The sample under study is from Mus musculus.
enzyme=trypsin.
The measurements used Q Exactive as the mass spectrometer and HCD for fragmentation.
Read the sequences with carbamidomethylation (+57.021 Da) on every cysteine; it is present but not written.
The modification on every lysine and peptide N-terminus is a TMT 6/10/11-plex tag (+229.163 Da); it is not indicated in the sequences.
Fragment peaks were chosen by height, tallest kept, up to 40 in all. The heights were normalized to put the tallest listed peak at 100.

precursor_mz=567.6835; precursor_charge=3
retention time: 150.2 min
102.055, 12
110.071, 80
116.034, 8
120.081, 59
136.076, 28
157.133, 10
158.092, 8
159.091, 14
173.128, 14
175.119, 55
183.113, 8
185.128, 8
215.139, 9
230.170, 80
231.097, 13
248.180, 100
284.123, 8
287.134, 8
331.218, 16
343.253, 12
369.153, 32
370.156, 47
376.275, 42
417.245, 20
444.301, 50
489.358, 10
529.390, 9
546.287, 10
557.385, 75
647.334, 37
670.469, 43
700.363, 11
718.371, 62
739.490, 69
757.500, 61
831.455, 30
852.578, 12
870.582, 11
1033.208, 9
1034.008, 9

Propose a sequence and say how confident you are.
TLLLSLLATEIER
Probability: 0.99

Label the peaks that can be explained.
102.055 = immonium E, 157.133 = int. LA-CO, 158.092 = y1-NH3, 175.119 = y1, 185.128 = int. LA, 230.170 = whole tag, 231.097 = int. TE, 287.134 = y2-NH3, 331.218 = b1, 417.245 = y3, 444.301 = b2, 529.390 = a3, 546.287 = y4, 557.385 = b3, 647.334 = y5, 670.469 = b4, 700.363 = y6-H2O, 718.371 = y6, 739.490 = b5-H2O, 757.500 = b5, 831.455 = y7, 852.578 = b6-H2O, 870.582 = b6